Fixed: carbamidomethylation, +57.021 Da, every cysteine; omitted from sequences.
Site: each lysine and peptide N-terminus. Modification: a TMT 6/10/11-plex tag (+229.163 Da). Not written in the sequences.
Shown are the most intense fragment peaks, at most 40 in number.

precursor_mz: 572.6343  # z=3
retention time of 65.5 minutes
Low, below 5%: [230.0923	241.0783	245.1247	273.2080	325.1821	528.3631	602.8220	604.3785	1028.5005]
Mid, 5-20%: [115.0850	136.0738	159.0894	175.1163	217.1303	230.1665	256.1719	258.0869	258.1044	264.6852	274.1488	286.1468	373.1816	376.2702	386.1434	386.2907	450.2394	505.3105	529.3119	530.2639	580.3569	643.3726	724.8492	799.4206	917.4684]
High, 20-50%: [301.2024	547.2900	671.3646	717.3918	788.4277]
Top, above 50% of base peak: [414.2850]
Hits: {"AIPCQEAGLPFQR": "secure, 99%"}
PTMs: only the fixed ones
Calculated monoisotopic mass: 1714.9028 Da
Mass error: -12.6 ppm
Intensity explained: 76%
Bonds covered: 9 of 12
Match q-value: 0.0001
Precursor neutral mass: 1714.881 Da
Order not fixed by the main ion series: P3-C4, G8-L9, F11-Q12
Peak assignments: 175.1163 [y1 +R] | 450.2394 [y3 +FQ] | 547.2900 [y4 +P] | 274.1488 [y4²⁺] | 717.3918 [y6 +GL] | 788.4277 [y7 +A] | 917.4684 [y8 +E] | 301.2024 [b1 +A] | 414.2850 [b2 +I] | 671.3646 [b4 +PC] | 799.4206 [b5 +Q] | 286.1468 [y2-NH3] | 530.2639 [y4-NH3] | 1028.5005 [y9-NH3] | 273.2080 [a1] | 386.2907 [a2] | 643.3726 [a4] | 217.1303 [internal PF-CO] | 230.0923 [internal PC-CO] | 245.1247 [internal PF] | 258.0869 [internal PC] | 258.1044 [internal QE] | 373.1816 [internal PFQ] | 386.1434 [internal PCQ] | 230.1665 [whole tag]

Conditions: Organism(s): Mus musculus. Experimental condition: run type: fraction series; material: striatum; mixed conditions: vehicle + L-dopa and sitagliptin + L-dopa; fraction: fraction 01. The protease used was trypsin. Note that the data were acquired on Orbitrap Exploris 240 with HCD fragmentation.